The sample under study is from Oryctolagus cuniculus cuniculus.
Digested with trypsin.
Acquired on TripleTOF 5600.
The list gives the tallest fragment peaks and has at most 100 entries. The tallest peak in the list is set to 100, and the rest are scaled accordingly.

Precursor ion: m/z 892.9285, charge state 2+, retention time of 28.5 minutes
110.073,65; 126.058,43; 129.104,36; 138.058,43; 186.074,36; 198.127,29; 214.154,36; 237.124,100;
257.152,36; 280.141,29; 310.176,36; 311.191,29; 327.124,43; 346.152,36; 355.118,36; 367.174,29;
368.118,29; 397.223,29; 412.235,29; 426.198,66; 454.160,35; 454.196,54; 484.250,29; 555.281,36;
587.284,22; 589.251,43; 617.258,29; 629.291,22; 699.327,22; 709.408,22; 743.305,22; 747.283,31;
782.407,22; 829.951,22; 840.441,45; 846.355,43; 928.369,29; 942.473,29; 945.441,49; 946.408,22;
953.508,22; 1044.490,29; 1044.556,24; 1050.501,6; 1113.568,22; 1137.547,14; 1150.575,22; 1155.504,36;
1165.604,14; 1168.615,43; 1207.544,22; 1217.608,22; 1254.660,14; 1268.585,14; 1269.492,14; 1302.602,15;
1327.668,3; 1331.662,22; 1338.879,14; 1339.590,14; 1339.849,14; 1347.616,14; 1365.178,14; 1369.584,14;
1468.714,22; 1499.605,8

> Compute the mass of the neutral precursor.
1783.842 Da, calculated as (m/z − 1.00728) × 2.

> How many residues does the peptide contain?
Its length is 15 residues.

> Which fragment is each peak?
H immonium at 110.073; y1-H2O at 129.104; y2 at 310.176; internal-C[Carbamidomethyl]GH at 355.118; y5 at 555.281; b5 at 617.258; y7 at 840.441; b7 at 846.355; b8 at 945.441; b9 at 1044.490; y10-H2O at 1150.575; y10 at 1168.615; y11 at 1331.662; y12 at 1468.714

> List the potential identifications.
VC[Carbamidomethyl]GHYTQVVWASSYK (almost certain)